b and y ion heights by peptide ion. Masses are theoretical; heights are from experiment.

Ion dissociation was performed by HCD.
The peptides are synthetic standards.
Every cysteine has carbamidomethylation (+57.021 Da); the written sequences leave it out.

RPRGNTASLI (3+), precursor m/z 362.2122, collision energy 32
<peaks>
1) 840.44 / 700 b8
2) 753.41 / 900 b7
3) 682.37 / 100 b6
4) 477.27 / 700 b9 2+
5) 420.73 / 10000 b8 2+
6) 377.21 / 3799 b7 2+
7) 341.69 / 2200 b6 2+
8) 291.17 / 300 b5 2+
9) 254.16 / 200 b2
10) 245.19 / 200 y2
11) 205.63 / 100 b3 2+
12) 132.10 / 5098 y1
</peaks>

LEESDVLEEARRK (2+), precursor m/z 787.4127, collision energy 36
<peaks>
1) 901.52 / 600 y7
2) 730.87 / 500 y12 2+
3) 714.36 / 2700 b12 2+
4) 666.35 / 3201 y11 2+
5) 659.39 / 1600 y5
6) 601.83 / 2900 y10 2+
7) 574.24 / 1899 b5
8) 530.35 / 800 y4
9) 500.80 / 10000 y8 2+
10) 372.18 / 800 b3
11) 303.21 / 800 y2
12) 243.13 / 5000 b2
13) 147.11 / 1400 y1
</peaks>

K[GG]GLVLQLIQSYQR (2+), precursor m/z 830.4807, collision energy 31
<peaks>
1) 1417.82 / 1200 y12
2) 1360.79 / 1400 y11
3) 1357.78 / 100 b11
4) 1247.71 / 3899 y10
5) 1194.72 / 100 b10
6) 1148.64 / 10000 y9
7) 1107.69 / 400 b9
8) 1035.56 / 7002 y8
9) 979.63 / 1300 b8
10) 907.50 / 5000 y7
11) 866.55 / 1801 b7
12) 794.42 / 4700 y6
13) 753.46 / 1400 b6
14) 681.33 / 4700 y5
15) 625.40 / 2900 b5
16) 553.27 / 3101 y4
17) 512.32 / 5801 b4
18) 466.24 / 900 y3
19) 413.25 / 5801 b3
20) 303.18 / 700 y2
21) 300.17 / 1400 b2
22) 175.12 / 1000 y1
</peaks>

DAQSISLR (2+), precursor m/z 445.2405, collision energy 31
<peaks>
1) 703.41 / 3601 y6
2) 575.35 / 10000 y5
3) 488.32 / 2700 y4
4) 402.16 / 200 b4
5) 375.24 / 4600 y3
6) 352.21 / 100 y6 2+
7) 315.13 / 600 b3
8) 288.20 / 700 y2
9) 244.66 / 200 y4 2+
10) 187.07 / 2400 b2
11) 175.12 / 1500 y1
</peaks>

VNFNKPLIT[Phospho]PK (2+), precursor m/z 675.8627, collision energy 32
<peaks>
1) 1137.61 / 1700 y9
2) 990.54 / 1899 y8
3) 926.55 / 800 b8
4) 876.50 / 1300 y7
5) 748.40 / 10000 y6
6) 626.33 / 3201 y10 2+
7) 603.32 / 600 b5
8) 569.31 / 2300 y9 2+
9) 475.23 / 1100 b4
10) 438.75 / 700 y7 2+
11) 425.18 / 1500 y3
12) 361.19 / 1500 b3
13) 244.17 / 7598 y2
14) 214.12 / 6499 b2
15) 147.11 / 1400 y1
</peaks>

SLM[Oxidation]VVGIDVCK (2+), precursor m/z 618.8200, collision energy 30
<peaks>
1) 1036.52 / 2500 y9
2) 889.48 / 6099 y8
3) 790.41 / 8901 y7
4) 691.34 / 10000 y6
5) 634.32 / 1000 y5
6) 603.32 / 200 b6
7) 575.30 / 100 y10 2+
8) 546.30 / 500 b5
9) 521.24 / 2400 y4
10) 518.76 / 1300 y9 2+
11) 447.23 / 2700 b4
12) 406.21 / 1700 y3
13) 348.16 / 5098 b3
14) 346.18 / 1400 y6 2+
15) 307.14 / 3601 y2
16) 201.12 / 1801 b2
17) 147.11 / 1300 y1
</peaks>

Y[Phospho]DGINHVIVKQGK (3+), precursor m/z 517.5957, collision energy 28
<peaks>
1) 992.42 / 200 b8
2) 879.34 / 700 b7
3) 771.51 / 1100 y7
4) 672.44 / 1500 y6
5) 654.38 / 4099 y12 2+
6) 596.86 / 10000 y11 2+
7) 568.35 / 1100 y10 2+
8) 559.36 / 1899 y5
9) 511.81 / 2600 y9 2+
10) 460.29 / 1200 y4
11) 454.79 / 1400 y8 2+
12) 416.09 / 600 b3
13) 359.06 / 700 b2
14) 332.19 / 700 y3
15) 280.18 / 200 y5 2+
16) 204.13 / 600 y2
17) 147.11 / 1200 y1
</peaks>

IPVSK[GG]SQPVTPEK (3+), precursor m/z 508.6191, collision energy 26
<peaks>
1) 885.47 / 300 y8
2) 854.47 / 1000 b7
3) 798.44 / 200 y7
4) 726.41 / 200 b6
5) 705.88 / 4099 y12 2+
6) 670.38 / 10000 y6
7) 657.36 / 1100 y11 2+
8) 639.38 / 300 b5
9) 607.82 / 800 y10 2+
10) 576.32 / 200 b10 2+
11) 573.32 / 700 y5
12) 564.31 / 200 y9 2+
13) 525.80 / 300 b9 2+
14) 476.27 / 300 b8 2+
15) 474.26 / 2200 y4
16) 427.74 / 2000 b7 2+
17) 399.72 / 100 y7 2+
18) 397.24 / 200 b4
19) 373.21 / 2200 y3
20) 363.71 / 300 b6 2+
21) 335.69 / 4500 y6 2+
22) 320.19 / 200 b5 2+
23) 310.21 / 400 b3
24) 211.14 / 700 b2
25) 147.11 / 300 y1
</peaks>

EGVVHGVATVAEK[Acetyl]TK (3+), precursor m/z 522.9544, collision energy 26
<peaks>
1) 949.51 / 200 b10
2) 889.50 / 500 y8
3) 850.44 / 1100 b9
4) 818.46 / 1000 y7
5) 749.39 / 700 b8
6) 719.41 / 400 y14 2+
7) 717.41 / 2200 y6
8) 690.90 / 200 y13 2+
9) 678.36 / 400 b7
10) 660.35 / 1400 b13 2+
11) 641.36 / 300 y12 2+
12) 618.35 / 10000 y5
13) 591.83 / 200 y11 2+
14) 547.31 / 3000 y4
15) 523.30 / 1500 y10 2+
16) 425.72 / 400 b9 2+
17) 418.27 / 1300 y3
18) 409.73 / 300 y7 2+
19) 359.21 / 900 y6 2+
20) 309.68 / 1100 y5 2+
21) 274.16 / 300 y4 2+
22) 248.16 / 300 y2
23) 147.11 / 300 y1
</peaks>

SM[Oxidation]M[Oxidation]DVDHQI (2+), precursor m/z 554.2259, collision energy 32
<peaks>
1) 873.38 / 9502 y7
2) 848.29 / 1200 b7
3) 726.34 / 4600 y6
4) 611.31 / 3101 y5
5) 596.21 / 1200 b5
6) 512.25 / 3000 y4
7) 510.71 / 1300 y8 2+
8) 397.22 / 3799 y3
9) 260.16 / 2200 y2
10) 235.07 / 10000 b2
</peaks>

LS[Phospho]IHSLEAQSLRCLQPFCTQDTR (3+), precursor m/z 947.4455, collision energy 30
<peaks>
1) 1225.57 / 800 b20 2+
2) 1224.08 / 2300 y20 2+
3) 1155.55 / 10000 y19 2+
4) 1152.51 / 400 y9
5) 1112.04 / 3601 y18 2+
6) 1055.49 / 4399 y17 2+
7) 1024.45 / 3999 y8
8) 990.97 / 3999 y16 2+
9) 955.45 / 1801 y15 2+
10) 927.40 / 500 y7
11) 891.42 / 1600 y14 2+
12) 847.91 / 400 y13 2+
13) 791.37 / 900 y12 2+
14) 780.33 / 400 y6
15) 512.73 / 1300 y8 2+
16) 276.17 / 7202 y2
17) 175.12 / 400 y1
</peaks>

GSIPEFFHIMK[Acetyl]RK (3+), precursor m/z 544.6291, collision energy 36
<peaks>
1) 1277.68 / 700 y9
2) 1148.64 / 1700 y8
3) 1001.57 / 2600 y7
4) 854.50 / 6401 y6
5) 717.44 / 5400 y5
6) 687.87 / 10000 y10 2+
7) 639.34 / 3799 y9 2+
8) 604.36 / 4900 y4
9) 574.82 / 4600 y8 2+
10) 501.29 / 1801 y7 2+
11) 473.32 / 1000 y3
12) 427.76 / 3301 y6 2+
13) 359.23 / 600 y5 2+
14) 303.21 / 700 y2
15) 258.14 / 200 b3
16) 147.11 / 500 y1
17) 145.06 / 200 b2
</peaks>

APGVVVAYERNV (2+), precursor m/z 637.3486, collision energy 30
<peaks>
1) 1105.60 / 3301 y10
2) 1048.58 / 700 y9
3) 949.51 / 10000 y8
4) 850.44 / 9702 y7
5) 751.37 / 7300 y6
6) 680.34 / 2700 y5
7) 601.83 / 3101 y11 2+
8) 594.36 / 400 b7
9) 578.81 / 200 b11 2+
10) 523.32 / 1300 b6
11) 521.79 / 300 b10 2+
12) 517.27 / 1000 y4
13) 424.26 / 2800 b5
14) 388.23 / 700 y3
15) 325.19 / 4700 b4
16) 232.13 / 200 y2
17) 226.12 / 2700 b3
18) 169.10 / 1600 b2
19) 118.09 / 200 y1
</peaks>